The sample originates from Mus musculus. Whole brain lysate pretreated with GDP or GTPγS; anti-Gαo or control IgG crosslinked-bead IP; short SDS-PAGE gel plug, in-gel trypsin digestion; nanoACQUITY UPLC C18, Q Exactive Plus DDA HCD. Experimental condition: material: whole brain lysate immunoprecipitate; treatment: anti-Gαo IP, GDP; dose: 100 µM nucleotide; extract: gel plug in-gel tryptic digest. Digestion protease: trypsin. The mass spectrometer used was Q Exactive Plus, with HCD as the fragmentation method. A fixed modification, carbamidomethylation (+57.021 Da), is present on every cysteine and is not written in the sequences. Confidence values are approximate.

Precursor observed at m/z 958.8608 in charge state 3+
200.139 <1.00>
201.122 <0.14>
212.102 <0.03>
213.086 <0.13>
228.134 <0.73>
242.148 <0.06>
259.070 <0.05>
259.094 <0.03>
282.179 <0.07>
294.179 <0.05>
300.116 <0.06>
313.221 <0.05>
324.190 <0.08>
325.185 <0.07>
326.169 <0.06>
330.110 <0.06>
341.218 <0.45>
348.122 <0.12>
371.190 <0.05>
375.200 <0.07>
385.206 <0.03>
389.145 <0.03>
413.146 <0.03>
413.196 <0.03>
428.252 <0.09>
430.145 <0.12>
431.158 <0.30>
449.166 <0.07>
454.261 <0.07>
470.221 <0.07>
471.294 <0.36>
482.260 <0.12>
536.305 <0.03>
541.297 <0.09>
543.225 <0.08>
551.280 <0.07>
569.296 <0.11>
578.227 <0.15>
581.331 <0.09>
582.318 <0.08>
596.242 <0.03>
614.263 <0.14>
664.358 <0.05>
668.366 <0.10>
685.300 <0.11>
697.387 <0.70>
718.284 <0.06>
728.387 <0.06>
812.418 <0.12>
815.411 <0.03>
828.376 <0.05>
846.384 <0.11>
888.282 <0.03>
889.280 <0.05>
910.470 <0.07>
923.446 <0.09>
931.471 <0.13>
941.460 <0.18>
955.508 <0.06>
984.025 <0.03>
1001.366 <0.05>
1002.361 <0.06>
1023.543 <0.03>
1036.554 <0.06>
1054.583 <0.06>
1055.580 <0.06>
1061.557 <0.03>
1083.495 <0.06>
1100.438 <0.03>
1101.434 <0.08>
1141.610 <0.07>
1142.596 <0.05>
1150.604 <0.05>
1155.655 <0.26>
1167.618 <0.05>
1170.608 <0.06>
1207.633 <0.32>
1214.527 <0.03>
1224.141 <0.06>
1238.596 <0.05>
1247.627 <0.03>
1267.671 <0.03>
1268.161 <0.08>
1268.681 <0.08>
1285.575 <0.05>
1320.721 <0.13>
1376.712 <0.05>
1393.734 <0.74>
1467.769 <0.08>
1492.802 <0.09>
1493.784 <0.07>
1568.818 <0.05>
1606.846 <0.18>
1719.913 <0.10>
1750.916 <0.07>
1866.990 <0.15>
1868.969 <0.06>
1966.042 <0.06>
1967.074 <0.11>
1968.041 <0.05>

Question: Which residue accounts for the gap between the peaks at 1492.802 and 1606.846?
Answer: Here the gap is 114.044, a match for asparagine (N) with its residue mass of 114.043.

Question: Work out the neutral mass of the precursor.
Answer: Applying (m/z − 1.00728) × 3 yields 2873.561 Da.

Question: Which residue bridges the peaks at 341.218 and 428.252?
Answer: Gap 87.034: serine (S), residue mass 87.032.

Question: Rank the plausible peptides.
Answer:
  NLISPDLGVVFLNVPENLKDPEPNIK, probability 99%

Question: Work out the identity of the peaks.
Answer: y4 471.29, y6 697.39, y7 812.42, y10 1167.62, y12 1393.73, y13 1492.80, y14 1606.85, y15 1719.91, y16 1866.99, y17 1966.04, y22++ 1224.14, y23++ 1267.67, b2 228.13, b3 341.22, b4 428.25, b11 1155.66, y4-NH3 454.26, y5-H2O 582.32, y9-NH3 1036.55, y10-NH3 1150.60, y12-NH3 1376.71, b3-NH3 324.19, a2 200.14, a3 313.22, int IS 201.12, int PN 212.10, int PD 213.09, int SPD 300.12, int PNI 325.19, int PDL 326.17, int FLN 375.20, int DLGV 385.21, int KDPE 470.22, int PDLGV 482.26, int PEPNI 551.28, int PDLGVV 581.33

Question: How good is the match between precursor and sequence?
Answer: Calculation gives m/z 958.8586, hence an error of +2.3 ppm.

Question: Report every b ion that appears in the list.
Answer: b2, b3, b4 and b11.